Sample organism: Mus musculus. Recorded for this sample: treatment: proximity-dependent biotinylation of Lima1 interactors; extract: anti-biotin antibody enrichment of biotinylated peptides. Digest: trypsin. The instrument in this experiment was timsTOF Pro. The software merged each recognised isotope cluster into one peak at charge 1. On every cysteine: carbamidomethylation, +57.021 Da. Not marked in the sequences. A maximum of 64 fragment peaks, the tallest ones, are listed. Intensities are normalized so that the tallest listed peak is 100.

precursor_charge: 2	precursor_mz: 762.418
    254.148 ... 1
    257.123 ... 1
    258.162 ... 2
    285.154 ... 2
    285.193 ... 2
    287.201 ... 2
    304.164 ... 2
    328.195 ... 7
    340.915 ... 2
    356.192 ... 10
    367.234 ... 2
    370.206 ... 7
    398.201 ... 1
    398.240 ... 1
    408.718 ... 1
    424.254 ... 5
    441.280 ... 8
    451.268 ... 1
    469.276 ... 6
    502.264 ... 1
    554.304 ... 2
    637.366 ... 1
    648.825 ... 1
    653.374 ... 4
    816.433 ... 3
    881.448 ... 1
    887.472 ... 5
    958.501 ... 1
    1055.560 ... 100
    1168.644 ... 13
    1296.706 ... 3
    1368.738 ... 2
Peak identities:
1055.560,y9
1168.644,y10
356.192,b5
441.280,a6
328.195,a5
469.276,b6
887.472,y7
653.374,y5
816.433,y6
1296.706,y12
554.304,y4
285.154,b4
304.164,y2
958.501,y8
637.366,b8
451.268,b6-H2O
502.264,int. PAAYV
Best match: GVAGAIPAAYVHIER
Estimated confidence: 99%
Close rivals: n/a
Matched intensity: 84%
Bonds covered: 10 of 14
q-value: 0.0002
Protein: CDP-diacylglycerol--glycerol-3-phosphate 3-phosphatidyltransferase, mitochondrial (Pgs1, Q8BHF7)
Observed mass: 1522.821 Da
Order not shown by the fragments: G1-A3, H12-I13, E14-R15